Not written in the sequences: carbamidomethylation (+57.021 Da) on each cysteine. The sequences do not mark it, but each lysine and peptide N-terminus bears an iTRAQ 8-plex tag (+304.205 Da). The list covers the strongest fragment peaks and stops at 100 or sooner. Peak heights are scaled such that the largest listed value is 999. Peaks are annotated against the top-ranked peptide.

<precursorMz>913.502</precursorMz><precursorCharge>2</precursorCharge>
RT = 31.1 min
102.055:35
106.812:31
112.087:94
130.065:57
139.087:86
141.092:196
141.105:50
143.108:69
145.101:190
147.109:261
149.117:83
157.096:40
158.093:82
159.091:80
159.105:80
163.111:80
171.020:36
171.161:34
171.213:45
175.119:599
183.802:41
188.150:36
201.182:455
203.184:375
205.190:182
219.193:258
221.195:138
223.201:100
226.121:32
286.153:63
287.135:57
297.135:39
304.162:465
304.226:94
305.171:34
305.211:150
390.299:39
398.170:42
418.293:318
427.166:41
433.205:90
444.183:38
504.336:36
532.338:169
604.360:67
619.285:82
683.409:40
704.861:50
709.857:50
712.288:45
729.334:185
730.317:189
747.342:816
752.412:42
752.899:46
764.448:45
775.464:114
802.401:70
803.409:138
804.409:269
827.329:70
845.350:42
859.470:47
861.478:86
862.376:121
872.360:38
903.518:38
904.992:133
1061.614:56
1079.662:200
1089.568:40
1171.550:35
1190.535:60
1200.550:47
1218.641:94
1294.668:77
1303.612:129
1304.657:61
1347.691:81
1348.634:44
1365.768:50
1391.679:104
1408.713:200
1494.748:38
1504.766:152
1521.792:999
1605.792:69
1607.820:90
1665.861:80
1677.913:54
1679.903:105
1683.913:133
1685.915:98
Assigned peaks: y1 +R 175.119, y2 +E 304.162, y3 +E 433.205, y4 +W 619.285, y5 +Q 747.342, y6 +D 862.376, y7 +K 1294.668, y8 +N 1408.713, y8++ 704.861, b1 +L 418.293, b2 +N 532.338, b4 +KD 1079.662, b5++ +Q 604.360, y1-NH3 158.093, y2-H2O 286.153, y2-NH3 287.135, y5-H2O 729.334, y5-NH3 730.317, y6-NH3 845.350, y8-NH3 1391.679, a1 390.299, p-NH3++ 904.992, E immonium 102.055, R-NH3 immonium 112.087, W immonium 159.091, whole tag 305.211
Putative IDs:
  LNKDQWEER 99%
Modifications: only the fixed ones
Chemical formula: C66[13C]14H128N22[15N]2O24
Monoisotopic mass: 1824.9944 Da
Share of listed intensity explained: 39%
Bonds covered: 8 of 8
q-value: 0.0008

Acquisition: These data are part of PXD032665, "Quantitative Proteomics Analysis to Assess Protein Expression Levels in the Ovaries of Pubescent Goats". Material from Capra hircus was analysed. Sample conditions: strain: Anhui white goat; material: ovary; itraq mix: prepubertal and pubertal ovaries. Proteins were digested with trypsin. What were the spectra measured on? Q Exactive HF.